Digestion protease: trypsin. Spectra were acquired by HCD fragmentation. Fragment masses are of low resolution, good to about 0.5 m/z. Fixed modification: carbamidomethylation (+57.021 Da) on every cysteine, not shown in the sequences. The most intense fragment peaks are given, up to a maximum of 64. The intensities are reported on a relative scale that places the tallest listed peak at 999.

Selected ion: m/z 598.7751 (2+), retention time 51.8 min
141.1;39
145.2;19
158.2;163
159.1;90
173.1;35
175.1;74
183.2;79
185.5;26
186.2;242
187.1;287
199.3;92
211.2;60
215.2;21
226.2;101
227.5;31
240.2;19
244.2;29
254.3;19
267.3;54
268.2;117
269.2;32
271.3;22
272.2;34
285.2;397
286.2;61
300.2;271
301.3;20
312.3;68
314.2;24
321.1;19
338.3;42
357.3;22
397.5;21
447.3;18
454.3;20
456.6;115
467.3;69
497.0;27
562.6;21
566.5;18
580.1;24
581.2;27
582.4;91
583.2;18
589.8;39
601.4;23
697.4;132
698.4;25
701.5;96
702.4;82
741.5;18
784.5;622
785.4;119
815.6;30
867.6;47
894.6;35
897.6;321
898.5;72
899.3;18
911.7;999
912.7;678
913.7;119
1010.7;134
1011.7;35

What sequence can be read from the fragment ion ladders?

Neutral precursor mass: 1195.536 Da, from m/z 598.7751 at charge 2+.

y series, read from the C-terminus, beginning at water plus a proton (19.018):
y1 175.1: +156.1 = R
y2 338.3: +163.2 = Y
y3 467.3: +129.0 = E
y4 582.4: +115.1 = D
y5 697.4: +115.0 = D
y6 784.5: +87.1 = S
y7 897.6: +113.1 = L/I
y8 1010.7: +113.1 = L/I
Final y -> MH+: 185.8 = maybe W, or A + D, or E + G, or S + V; order not shown

The b series is read from the N-terminus and starts from a proton (1.007):
b 187.1: +186.1 = maybe W, or A + D, or E + G, or S + V; order not shown
b 300.2: +113.1 = L/I

Partial sequence: [186.1]LLSDDEYR. Any L could be I.

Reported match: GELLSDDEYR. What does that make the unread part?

GE accounts for the 186.1 gap (calc. 186.064).
The peptide's calculated mass is 1195.536 Da.

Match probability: 99%
Ions assigned:
- y1-NH3, 158.2
- y1, 175.1
- b2, 187.1
- a3, 272.2
- b3, 300.2
- y2, 338.3
- y3, 467.3
- y4, 582.4
- y4 M+1, 583.2
- y5, 697.4
- y5 M+1, 698.4
- y6, 784.5
- y6 M+1, 785.4
- y7, 897.6
- y7 M+1, 898.5
- y8, 1010.7
- y8 M+1, 1011.7